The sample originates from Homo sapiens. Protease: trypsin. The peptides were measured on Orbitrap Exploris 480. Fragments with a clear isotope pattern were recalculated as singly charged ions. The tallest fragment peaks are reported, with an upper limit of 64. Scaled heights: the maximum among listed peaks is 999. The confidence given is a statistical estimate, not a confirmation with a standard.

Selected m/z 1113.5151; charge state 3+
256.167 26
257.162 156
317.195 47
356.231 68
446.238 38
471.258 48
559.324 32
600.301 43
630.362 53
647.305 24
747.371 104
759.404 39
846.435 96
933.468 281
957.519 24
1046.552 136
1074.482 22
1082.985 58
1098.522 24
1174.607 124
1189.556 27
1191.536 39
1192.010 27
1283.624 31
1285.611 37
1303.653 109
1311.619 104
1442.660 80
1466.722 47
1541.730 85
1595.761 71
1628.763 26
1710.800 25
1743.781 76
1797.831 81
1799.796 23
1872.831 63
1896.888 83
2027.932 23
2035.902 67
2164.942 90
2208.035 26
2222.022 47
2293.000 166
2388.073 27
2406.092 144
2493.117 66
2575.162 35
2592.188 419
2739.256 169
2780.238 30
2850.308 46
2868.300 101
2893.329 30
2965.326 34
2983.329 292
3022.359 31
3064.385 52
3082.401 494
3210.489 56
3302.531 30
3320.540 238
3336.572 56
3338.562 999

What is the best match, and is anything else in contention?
{"[Carbamidomethyl]-AKVDEFPLC[Carbamidomethyl]GHMVSDEYEQLSSEALEAAR": "high, 85%"}

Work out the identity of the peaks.
257.162 is b2 | 317.195 is y3 | 356.231 is b3 | 446.238 is y4 | 471.258 is b4 | 559.324 is y5 | 600.301 is b5 | 630.362 is y6 | 647.305 is b11-H2O^2 | 747.371 is b6 | 759.404 is y7 | 846.435 is y8 | 933.468 is y9 | 957.519 is b8 | 1046.552 is y10 | 1074.482 is y19-NH3^2 | 1082.985 is b18^2 | 1174.607 is y11 | 1191.536 is y21^2 | 1283.624 is a11 | 1303.653 is y12 | 1311.619 is b11 | 1442.660 is b12 | 1466.722 is y13 | 1541.730 is b13 | 1595.761 is y14 | 1628.763 is b14 | 1710.800 is y15 | 1743.781 is b15 | 1797.831 is y16 | 1872.831 is b16 | 1896.888 is y17 | 2027.932 is y18 | 2035.902 is b17 | 2164.942 is b18 | 2222.022 is y20 | 2293.000 is b19 | 2388.073 is b20-H2O | 2406.092 is b20 | 2493.117 is b21 | 2575.162 is y23-NH3 | 2592.188 is y23 | 2739.256 is y24 | 2780.238 is b24 | 2850.308 is y25-H2O | 2868.300 is y25 | 2893.329 is b25 | 2965.326 is y26-H2O | 2983.329 is y26 | 3022.359 is b26 | 3064.385 is y27-H2O | 3082.401 is y27 | 3210.489 is y28 | 3338.562 is precursor

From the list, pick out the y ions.
y3, y4, y5, y6, y7, y8, y9, y10, y11, y12, y13, y14, y15, y16, y17, y18, y20, y21, y23, y24, y25, y26, y27 and y28.

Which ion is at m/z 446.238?
It is y4 at m/z 446.238: the last 4 residues (EAAR), charge 1+.

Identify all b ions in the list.
b2, b3, b4, b5, b6, b8, b11, b12, b13, b14, b15, b16, b17, b18, b19, b20, b21, b24, b25 and b26.